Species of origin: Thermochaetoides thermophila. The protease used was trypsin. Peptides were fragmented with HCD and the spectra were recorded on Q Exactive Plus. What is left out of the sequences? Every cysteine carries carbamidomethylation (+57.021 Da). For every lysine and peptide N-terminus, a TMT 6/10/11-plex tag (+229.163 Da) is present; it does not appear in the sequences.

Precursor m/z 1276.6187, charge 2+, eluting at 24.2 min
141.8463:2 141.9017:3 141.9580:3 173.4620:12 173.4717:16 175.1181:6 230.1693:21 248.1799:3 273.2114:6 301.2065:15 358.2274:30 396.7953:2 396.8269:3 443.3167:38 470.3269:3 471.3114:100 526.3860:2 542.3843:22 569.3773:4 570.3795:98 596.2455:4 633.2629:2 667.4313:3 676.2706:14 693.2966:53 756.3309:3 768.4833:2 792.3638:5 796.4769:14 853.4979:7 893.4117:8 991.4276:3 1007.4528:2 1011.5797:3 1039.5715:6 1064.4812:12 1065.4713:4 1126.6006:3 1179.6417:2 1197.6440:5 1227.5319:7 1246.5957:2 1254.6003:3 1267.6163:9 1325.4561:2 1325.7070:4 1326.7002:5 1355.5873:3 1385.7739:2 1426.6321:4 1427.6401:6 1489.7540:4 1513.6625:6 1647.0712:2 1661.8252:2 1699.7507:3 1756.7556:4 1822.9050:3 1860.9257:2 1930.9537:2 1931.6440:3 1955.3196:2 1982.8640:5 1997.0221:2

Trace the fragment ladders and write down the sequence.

Precursor m/z 1276.6187 at 2+ works out to 2551.223 Da neutral mass.

Reading from the C-terminal end, the y series starts at water plus a proton (19.018):
y1 175.1181: +156.1003 = R
y? 596.2455: +421.1274 = an open gap
y? 693.2966: +97.0511 = P
y? 792.3638: +99.0672 = V
y? 893.4117: +101.0479 = T
y? 1007.4528: +114.0411 = N
y? 1064.4812: +57.0284 = G
y? 1227.5319: +163.0507 = Y
y? 1355.5873: +128.0554 = Q
y? 1426.6321: +71.0448 = A
y? 1513.6625: +87.0304 = S
y? 1699.7507: +186.0882 = W
y? 1756.7556: +57.0049 = G
y? 1982.8640: +226.1084 = a gap that fits E + P (order open)
Delta (MH+ - last y): 569.37 = an open gap

b series, N-terminal residue first, counted from a proton (1.007):
b1 301.2065: +300.1992 = A with the terminal +229.16
b2 358.2274: +57.0209 = G
b3 471.3114: +113.0840 = L/I
b4 570.3795: +99.0681 = V
b5 667.4313: +97.0518 = P
b6 796.4769: +129.0456 = E
b7 853.4979: +57.0210 = G
b8 1039.5715: +186.0736 = W
b9 1126.6006: +87.0291 = S
b10 1197.6440: +71.0434 = A
b11 1325.7070: +128.0630 = Q

These singly charged ions give only part of the sequence: AGLVPEGWSAQYGNTVP[421.1274 Da]R. Any L could be I.

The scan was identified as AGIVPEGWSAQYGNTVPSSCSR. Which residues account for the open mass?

Gap 421.1274 -> SSC(+57.02)S (421.127)
Whole peptide: calculated 2551.233 Da, measured 2551.223.

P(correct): 0.99
Ion assignments: 175.12: y1, 230.17: intact tag, 273.21: a1, 301.21: b1, 358.23: b2, 443.32: a3, 471.31: b3, 542.38: a4, 570.38: b4, 596.25: y5, 667.43: b5, 676.27: y6-NH3, 693.30: y6, 768.48: a6, 792.36: y7, 796.48: b6, 853.50: b7, 893.41: y8, 1007.45: y9, 1011.58: a8, 1039.57: b8, 1064.48: y10, 1126.60: b9, 1179.64: b10-H2O, 1197.64: b10, 1227.53: y11, 1267.62: precursor-H2O(2+), 1325.71: b11, 1326.70: b11 M+1, 1355.59: y12, 1426.63: y13, 1427.64: y13 M+1, 1513.66: y14, 1699.75: y15, 1756.76: y16, 1982.86: y18